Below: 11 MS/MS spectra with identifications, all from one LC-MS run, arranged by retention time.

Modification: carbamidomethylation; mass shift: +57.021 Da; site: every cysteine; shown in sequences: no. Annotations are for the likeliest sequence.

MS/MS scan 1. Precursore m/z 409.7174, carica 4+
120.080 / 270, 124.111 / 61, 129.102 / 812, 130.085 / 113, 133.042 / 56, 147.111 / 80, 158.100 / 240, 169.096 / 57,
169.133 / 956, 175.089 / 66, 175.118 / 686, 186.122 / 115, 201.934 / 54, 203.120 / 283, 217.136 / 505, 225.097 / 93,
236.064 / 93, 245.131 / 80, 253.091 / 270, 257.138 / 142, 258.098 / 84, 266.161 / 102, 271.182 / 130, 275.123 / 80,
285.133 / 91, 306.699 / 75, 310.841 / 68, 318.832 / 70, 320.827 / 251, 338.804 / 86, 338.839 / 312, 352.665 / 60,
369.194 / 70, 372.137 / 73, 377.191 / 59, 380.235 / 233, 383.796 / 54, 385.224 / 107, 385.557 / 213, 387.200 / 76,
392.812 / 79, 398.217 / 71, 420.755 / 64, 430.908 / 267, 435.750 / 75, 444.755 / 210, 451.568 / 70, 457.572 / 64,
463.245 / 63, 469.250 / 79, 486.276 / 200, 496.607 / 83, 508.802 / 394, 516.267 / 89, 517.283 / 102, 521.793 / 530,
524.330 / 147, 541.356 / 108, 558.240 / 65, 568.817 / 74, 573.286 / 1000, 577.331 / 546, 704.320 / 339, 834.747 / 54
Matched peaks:
y1 175.118
y4 541.356
y4^2 271.182
y5^2 306.699
y6^2 380.235
y7^2 444.755
y8^2 508.802
y9^2 577.331
y9^3 385.224
y10^3 430.908
y11^3 469.250
y4-NH3 524.330
y7-H2O^2 435.750
y9-NH3^2 568.817
a2 203.120
imm. F 120.080
Putative peptide: MVDHHKEFAPLRR (confidence 0.99)
Bond coverage: 9 of 12 | Organism: Nitrospira moscoviensis | Measured neutral mass: 1634.840 Da | Residues the ladder does not order: M1-V2, P10-R12

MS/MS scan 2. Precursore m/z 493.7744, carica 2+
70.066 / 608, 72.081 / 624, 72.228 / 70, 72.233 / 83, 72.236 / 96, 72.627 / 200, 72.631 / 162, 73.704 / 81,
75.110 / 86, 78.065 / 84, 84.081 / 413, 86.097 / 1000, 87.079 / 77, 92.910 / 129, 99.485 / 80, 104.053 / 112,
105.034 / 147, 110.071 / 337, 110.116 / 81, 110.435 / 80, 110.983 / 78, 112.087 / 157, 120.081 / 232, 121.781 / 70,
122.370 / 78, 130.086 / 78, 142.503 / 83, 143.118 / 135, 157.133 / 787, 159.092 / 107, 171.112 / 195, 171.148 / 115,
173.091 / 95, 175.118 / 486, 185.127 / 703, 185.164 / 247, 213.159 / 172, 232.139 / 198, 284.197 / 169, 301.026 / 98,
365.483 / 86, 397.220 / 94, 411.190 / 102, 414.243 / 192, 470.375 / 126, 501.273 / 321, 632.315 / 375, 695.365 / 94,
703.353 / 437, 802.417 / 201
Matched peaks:
y1 175.118
y4 414.243
y5 501.273
y6 632.315
y7 703.353
y8 802.417
b2 185.127
b3 284.197
y4-NH3 397.220
a2 157.133
internal VA-CO 143.118
internal VA 171.112
internal LV-CO 185.164
internal LV 213.159
imm. P 70.066
imm. V 72.081
imm. L/I 86.097
imm. M 104.053
imm. R-NH3 112.087
Putative peptide: ALVAMSPAAR (confidence 0.99)
Bond coverage: 6 of 9 | Organism: Nitrospira moscoviensis | Measured neutral mass: 985.534 Da | Residues the ladder does not order: A1-L2, P7-A9

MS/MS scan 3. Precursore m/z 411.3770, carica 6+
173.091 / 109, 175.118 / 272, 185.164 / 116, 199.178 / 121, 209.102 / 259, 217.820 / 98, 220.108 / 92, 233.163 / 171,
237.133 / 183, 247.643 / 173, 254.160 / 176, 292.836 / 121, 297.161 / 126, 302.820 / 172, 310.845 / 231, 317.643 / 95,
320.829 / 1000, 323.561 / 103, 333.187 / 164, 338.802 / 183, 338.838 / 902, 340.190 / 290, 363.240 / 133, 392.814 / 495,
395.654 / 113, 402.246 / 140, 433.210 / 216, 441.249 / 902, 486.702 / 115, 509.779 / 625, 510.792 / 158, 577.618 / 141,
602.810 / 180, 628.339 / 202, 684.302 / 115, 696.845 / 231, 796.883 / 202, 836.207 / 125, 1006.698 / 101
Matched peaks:
y1 175.118
y4 402.246
y6 628.339
y8^2 441.249
y9^2 509.779
y9^3 340.190
y11^2 602.810
y13^2 696.845
y15^2 796.883
Putative peptide: MKYVIVHAEGMADHPRPELGGR (confidence 0.90)
Bond coverage: 8 of 21 | Organism: Nitrospira moscoviensis | Measured neutral mass: 2462.218 Da | Residues the ladder does not order: M1-H7, A8-E9, G10-M11, A12-D13, P15-R16, P17-E18, L19-G21

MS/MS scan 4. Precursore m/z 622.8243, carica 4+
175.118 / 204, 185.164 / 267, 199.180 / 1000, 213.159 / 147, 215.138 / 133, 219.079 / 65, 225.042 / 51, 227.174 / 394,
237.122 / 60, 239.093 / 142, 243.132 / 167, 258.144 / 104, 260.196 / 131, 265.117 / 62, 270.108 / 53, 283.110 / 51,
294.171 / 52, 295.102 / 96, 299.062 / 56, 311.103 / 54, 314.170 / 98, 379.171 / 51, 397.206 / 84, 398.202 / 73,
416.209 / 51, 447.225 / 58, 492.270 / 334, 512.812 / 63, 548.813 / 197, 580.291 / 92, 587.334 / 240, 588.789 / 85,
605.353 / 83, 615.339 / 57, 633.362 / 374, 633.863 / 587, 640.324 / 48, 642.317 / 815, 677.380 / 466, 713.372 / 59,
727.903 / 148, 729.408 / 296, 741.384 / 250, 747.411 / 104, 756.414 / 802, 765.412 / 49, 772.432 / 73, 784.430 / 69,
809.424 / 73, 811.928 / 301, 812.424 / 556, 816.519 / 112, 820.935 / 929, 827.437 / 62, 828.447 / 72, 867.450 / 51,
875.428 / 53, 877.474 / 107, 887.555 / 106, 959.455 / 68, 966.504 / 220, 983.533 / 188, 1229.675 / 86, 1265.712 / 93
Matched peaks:
y2 260.196
y8 816.519
y9 887.555
y10^2 512.812
y13 1265.712
y13^2 633.362
y15^2 765.412
b6 642.317
b7 741.384
b8 812.424
b9 959.455
y15-H2O^2 756.414
b8-NH3^2 398.202
a8 784.430
internal GLS 258.144
internal PGSH 379.171
Putative peptide: LRDAADVAM(ox)YTPGSHAGLSVSILK (confidence 0.90)
Bond coverage: 9 of 23 | Organism: Nitrospira moscoviensis | Measured neutral mass: 2487.268 Da | Residues the ladder does not order: L1-D6, Y10-T11, P12-S14, G17-I22, L23-K24

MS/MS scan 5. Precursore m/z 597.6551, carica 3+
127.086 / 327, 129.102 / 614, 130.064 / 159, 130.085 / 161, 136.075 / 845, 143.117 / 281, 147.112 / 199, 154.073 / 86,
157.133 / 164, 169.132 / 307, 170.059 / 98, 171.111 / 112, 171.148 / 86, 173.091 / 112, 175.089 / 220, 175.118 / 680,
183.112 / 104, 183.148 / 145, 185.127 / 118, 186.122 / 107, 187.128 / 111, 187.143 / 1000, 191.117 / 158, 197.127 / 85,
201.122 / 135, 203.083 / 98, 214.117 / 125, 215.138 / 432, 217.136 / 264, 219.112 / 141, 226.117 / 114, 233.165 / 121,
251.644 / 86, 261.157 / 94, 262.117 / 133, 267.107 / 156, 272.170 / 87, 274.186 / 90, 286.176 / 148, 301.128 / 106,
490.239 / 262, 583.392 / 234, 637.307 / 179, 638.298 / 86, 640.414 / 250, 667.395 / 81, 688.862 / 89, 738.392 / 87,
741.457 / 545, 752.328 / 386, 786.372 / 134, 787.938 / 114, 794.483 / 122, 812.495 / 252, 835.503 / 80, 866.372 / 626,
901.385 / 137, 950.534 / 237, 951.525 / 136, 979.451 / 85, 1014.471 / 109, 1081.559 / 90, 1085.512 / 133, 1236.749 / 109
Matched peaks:
y1 175.118
y2 274.186
y3^2 187.128
y5 583.392
y6 640.414
y7 741.457
y8 812.495
b4 490.239
b5 637.307
b6 752.328
b7 866.372
b8 979.451
y8-H2O 794.483
internal LAT 286.176
Putative peptide: RGEFFDNLATGPLVVR (confidence 0.99)
Bond coverage: 11 of 15 | Organism: Nitrospira moscoviensis | Measured neutral mass: 1789.943 Da | Residues the ladder does not order: R1-F4, P12-L13

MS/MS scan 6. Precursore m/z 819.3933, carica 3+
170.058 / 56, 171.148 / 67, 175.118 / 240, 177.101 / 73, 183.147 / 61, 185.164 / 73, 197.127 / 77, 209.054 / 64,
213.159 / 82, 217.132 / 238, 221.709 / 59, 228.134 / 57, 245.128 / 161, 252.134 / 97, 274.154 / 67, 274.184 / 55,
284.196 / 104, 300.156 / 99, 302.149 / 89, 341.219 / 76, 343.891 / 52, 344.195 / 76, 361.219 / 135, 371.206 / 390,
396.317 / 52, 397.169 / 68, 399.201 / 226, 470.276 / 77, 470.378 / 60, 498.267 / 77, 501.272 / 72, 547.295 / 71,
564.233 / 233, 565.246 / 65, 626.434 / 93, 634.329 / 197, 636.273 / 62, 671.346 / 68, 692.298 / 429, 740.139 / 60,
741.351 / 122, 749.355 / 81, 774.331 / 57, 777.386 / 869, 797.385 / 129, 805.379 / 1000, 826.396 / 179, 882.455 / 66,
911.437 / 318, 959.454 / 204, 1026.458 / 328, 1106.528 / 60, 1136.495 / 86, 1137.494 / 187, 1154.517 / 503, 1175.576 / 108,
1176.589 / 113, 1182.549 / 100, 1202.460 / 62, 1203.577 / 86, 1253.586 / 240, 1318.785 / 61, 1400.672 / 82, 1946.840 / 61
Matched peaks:
y1 175.118
y2 274.184
y3 361.219
y4 547.295
y4^2 274.154
y5 634.329
y6 797.385
y6^2 399.201
y7 911.437
y8 1026.458
y9 1154.517
y10 1253.586
y11 1400.672
y12^2 749.355
y14^2 826.396
b4 564.233
b6 692.298
b7 805.379
b9 959.454
b11 1203.577
y3-NH3 344.195
y9-H2O 1136.495
y9-NH3 1137.494
a7 777.386
a11 1175.576
internal PF-CO 217.132
internal VQ 228.134
internal PF 245.128
internal PGP 252.134
internal GPF 302.149
internal PGPFV 498.267
a11 isotope 1176.589
Putative peptide: RYEDAGIPGPFVQDNYSWSVR (confidence 0.90)
Bond coverage: 15 of 20 | Organism: Nitrospira moscoviensis | Measured neutral mass: 2455.158 Da | Residues the ladder does not order: R1-D4, A5-G6, P8-G9

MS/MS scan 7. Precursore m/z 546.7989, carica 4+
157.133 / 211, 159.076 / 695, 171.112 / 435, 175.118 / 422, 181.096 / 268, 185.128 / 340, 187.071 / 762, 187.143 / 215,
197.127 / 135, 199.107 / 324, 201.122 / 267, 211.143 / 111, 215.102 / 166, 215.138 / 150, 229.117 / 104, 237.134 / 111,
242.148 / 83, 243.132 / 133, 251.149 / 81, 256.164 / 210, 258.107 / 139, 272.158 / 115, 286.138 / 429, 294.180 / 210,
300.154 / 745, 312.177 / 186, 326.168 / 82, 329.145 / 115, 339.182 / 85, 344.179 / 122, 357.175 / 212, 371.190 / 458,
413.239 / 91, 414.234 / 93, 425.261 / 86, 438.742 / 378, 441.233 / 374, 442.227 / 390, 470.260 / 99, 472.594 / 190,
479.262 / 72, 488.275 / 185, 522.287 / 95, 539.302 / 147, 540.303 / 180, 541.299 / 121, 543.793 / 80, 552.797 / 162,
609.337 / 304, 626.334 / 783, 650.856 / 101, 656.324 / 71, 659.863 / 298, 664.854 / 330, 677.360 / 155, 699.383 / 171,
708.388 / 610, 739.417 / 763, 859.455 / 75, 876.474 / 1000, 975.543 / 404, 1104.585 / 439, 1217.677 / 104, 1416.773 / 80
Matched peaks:
y1 175.118
y2 312.177
y3 425.261
y4 539.302
y5 626.334
y6 739.417
y7 876.474
y7^2 438.742
y8 975.543
y8^2 488.275
y9 1104.585
y9^2 552.797
y10 1217.677
y10^2 609.337
y11^2 659.863
y12^2 708.388
y12^3 472.594
b2 187.071
b3 300.154
b4 371.190
b5 442.227
b6 541.299
b7 656.324
y7-NH3 859.455
y9-H2O^2 543.793
y11-H2O^2 650.856
y12-H2O^2 699.383
a2 159.076
a3 272.158
a5 414.234
internal AL-CO 157.133
internal AV 171.112
internal PT-H2O 181.096
internal AL 185.128
internal TI-CO 187.143
internal TI-H2O 197.127
internal PT 199.107
internal LS 201.122
internal LP 211.143
internal VD 215.102
internal TI 215.138
internal DL 229.117
internal VH 237.134
internal AAV 242.148
internal IE 243.132
internal HL 251.149
internal ALA 256.164
internal AVD 286.138
internal DLP 326.168
internal TIE 344.179
internal AAVD 357.175
internal PTIE 441.233
internal IEVH 479.262
internal PTIEV 540.303
internal PTIEVH 677.360
Putative peptide: DALAAVDLPTIEVHLSNIHR (confidence 0.99)
Bond coverage: 18 of 19 | Organism: Nitrospira moscoviensis | Measured neutral mass: 2183.166 Da | Residues the ladder does not order: D1-A2

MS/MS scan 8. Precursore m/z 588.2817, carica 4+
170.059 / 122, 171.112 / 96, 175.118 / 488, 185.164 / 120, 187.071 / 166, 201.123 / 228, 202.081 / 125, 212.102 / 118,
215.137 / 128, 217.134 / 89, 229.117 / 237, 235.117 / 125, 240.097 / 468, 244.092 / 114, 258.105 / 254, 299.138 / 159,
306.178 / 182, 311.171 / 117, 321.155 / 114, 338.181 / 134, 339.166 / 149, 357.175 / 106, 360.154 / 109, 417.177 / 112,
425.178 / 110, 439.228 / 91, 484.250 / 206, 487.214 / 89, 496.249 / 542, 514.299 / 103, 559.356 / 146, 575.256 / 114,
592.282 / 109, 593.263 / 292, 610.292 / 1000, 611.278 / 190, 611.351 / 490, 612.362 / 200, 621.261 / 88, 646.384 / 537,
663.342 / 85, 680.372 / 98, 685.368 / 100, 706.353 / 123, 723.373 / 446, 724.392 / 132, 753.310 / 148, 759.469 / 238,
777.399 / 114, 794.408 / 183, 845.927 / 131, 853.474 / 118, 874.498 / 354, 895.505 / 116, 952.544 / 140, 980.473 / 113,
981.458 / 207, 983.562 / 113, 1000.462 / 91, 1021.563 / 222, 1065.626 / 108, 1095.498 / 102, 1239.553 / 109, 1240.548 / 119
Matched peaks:
y1 175.118
y2 338.181
y3 439.228
y4 496.249
y5 610.292
y6 723.373
y7 794.408
y9 980.473
b2 258.105
b3 357.175
y2-NH3 321.155
y5-H2O 592.282
y5-NH3 593.263
y6-NH3 706.353
b2-H2O 240.097
b3-H2O 339.166
b8-H2O 981.458
b9-H2O 1095.498
b11-H2O 1239.553
internal GI 171.112
internal DA 187.071
internal ID-CO 201.123
internal NS 202.081
internal ID 229.117
b11-H2O isotope 1240.548
Putative peptide: EQVGWHYVNSGIDAALNGTYR (confidence 0.99)
Bond coverage: 10 of 20 | Organism: Nitrospira moscoviensis | Measured neutral mass: 2349.098 Da | Residues the ladder does not order: E1-Q2, G4-I12, D13-A14
Likely interfering peptide: GPFDLSASLLR, charge 2, m/z 588.32; its peaks: b4 417.177, y5 559.356, y6 646.384, y7 759.469, y8 874.498, y9 1021.563

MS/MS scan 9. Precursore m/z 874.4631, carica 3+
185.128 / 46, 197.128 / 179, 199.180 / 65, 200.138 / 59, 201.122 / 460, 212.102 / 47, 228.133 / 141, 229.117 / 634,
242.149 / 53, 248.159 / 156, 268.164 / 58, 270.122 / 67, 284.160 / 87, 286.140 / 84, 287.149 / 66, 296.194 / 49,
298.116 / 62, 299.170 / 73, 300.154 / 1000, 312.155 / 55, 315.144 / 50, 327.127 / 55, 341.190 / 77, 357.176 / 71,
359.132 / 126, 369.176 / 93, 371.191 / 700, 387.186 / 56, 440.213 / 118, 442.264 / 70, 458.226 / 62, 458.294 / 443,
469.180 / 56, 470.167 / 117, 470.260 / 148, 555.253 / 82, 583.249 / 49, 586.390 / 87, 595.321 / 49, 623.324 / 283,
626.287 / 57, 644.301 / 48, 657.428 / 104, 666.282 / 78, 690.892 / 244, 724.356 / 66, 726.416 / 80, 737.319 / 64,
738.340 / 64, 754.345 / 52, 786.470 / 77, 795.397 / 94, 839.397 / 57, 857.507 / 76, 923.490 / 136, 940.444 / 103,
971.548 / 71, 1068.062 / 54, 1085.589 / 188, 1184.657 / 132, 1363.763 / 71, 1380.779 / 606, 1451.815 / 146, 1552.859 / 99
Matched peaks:
y2 248.159
y4 458.294
y5 586.390
y6 657.428
y7 786.470
y8 857.507
y9 971.548
y10 1085.589
y11 1184.657
y13 1380.779
y13^2 690.892
y14 1451.815
y14^2 726.416
y15 1552.859
b2 229.117
b3 300.154
b4 371.191
b5 470.260
y13-NH3 1363.763
y20-NH3^2 1068.062
a2 201.122
a5 442.264
internal LA 185.128
internal PV 197.128
internal AK 200.138
internal VQ 228.133
internal AAV 242.149
internal APV 268.164
internal GDL 286.140
internal QW-CO 287.149
internal PVV 296.194
internal AVQ 299.170
internal QW 315.144
internal WGD 359.132
internal GDLT 387.186
internal PVVNNA 595.321
Putative peptide: DLAAVQWGDLTAPVVNNAEAKPITK (confidence 0.99)
Bond coverage: 16 of 24 | Organism: Nitrospira moscoviensis | Measured neutral mass: 2620.367 Da | Residues the ladder does not order: D1-L2, Q6-L10, P13-V14, P22-I23, T24-K25

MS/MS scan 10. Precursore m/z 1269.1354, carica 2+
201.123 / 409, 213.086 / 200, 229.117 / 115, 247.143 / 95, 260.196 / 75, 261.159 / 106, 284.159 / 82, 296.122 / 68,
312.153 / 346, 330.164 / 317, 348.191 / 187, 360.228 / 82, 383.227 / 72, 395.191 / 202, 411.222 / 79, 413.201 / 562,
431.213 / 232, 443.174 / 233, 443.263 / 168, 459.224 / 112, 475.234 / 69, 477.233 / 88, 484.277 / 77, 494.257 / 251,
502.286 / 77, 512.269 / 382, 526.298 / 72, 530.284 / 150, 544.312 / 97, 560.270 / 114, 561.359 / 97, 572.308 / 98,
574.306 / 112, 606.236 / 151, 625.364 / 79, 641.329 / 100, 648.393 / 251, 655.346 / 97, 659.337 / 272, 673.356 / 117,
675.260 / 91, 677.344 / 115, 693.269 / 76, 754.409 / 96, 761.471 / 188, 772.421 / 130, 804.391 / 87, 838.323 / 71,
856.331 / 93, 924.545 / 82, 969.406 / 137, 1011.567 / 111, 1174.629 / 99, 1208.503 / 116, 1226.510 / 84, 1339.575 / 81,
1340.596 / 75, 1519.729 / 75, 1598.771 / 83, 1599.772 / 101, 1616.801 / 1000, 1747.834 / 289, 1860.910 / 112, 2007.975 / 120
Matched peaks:
y2 260.196
y5 561.359
y6 648.393
y7 761.471
y8 924.545
y9 1011.567
y10 1174.629
y13 1519.729
y14 1616.801
y15 1747.834
y16 1860.910
y17 2007.975
b2 201.123
b3 330.164
b4 431.213
b5 530.284
b6 677.344
y14-H2O 1598.771
y14-NH3 1599.772
b3-H2O 312.153
b4-H2O 413.201
b5-H2O 512.269
b6-H2O 659.337
b7-H2O 772.421
a5 502.286
internal VE 229.117
internal VF 247.143
internal FL 261.159
internal TVF 348.191
internal VFL 360.228
internal PSEE 443.174
internal ETVF 477.233
internal PSEEY 606.236
internal PSEEYS 693.269
Putative peptide: TVETVFLMPSEEYSYLSSTIIK (confidence 0.99)
Bond coverage: 15 of 21 | Organism: Nitrospira moscoviensis | Measured neutral mass: 2536.256 Da | Residues the ladder does not order: T1-V2, S10-E12, S18-I20, I21-K22

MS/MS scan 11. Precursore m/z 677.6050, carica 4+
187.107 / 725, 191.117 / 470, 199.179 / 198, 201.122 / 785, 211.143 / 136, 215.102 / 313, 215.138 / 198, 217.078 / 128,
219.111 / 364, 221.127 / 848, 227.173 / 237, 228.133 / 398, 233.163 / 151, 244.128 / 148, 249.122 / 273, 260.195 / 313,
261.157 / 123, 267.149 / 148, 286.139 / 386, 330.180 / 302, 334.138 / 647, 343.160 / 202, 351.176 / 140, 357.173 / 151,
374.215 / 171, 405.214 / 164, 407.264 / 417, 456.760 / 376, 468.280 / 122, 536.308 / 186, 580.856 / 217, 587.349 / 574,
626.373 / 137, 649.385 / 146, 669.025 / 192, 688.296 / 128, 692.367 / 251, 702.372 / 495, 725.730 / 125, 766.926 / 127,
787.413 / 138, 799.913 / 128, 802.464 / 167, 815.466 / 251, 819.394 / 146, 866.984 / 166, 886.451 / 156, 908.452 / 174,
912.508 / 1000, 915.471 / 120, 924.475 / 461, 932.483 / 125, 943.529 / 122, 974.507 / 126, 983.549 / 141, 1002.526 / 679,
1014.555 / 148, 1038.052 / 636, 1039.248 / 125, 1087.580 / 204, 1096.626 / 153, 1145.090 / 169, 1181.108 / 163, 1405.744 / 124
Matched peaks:
y2 260.195
y3 407.264
y4 536.308
y5 649.385
y9^2 580.856
y12^2 766.926
y13^2 802.464
y14^2 866.984
y15^2 924.475
y17^2 1002.526
y18^2 1038.052
y18^3 692.367
y19^2 1087.580
y20^2 1145.090
y21^3 787.413
b2 201.122
y15-H2O^2 915.471
b3-H2O 330.180
internal VAG 228.133
internal ADV 286.139
internal FAD 334.138
internal DVAG 343.160
internal ADVA 357.173
Putative peptide: VTFADVAGVDEAKDELREIIEFLK (confidence 0.99)
Bond coverage: 15 of 23 | Organism: Nitrospira moscoviensis | Measured neutral mass: 2706.391 Da | Residues the ladder does not order: V1-T2, G8-V9, K13-E15, L16-I19, L23-K24

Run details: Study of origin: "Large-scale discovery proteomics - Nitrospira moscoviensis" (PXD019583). Origin (species): Nitrospira moscoviensis. The sample: run type: fraction series; strain: M-1; genome: NZ_CP011801.1; material: cells; medium: NOB mineral salts medium with nitrite; setting: membrane bioreactor, steady state; extract: soluble protein fraction, high pH reversed-phase fractionated; fraction: high pH fraction 6. Digestion of the proteins employed trypsin. Instrument | Q Exactive.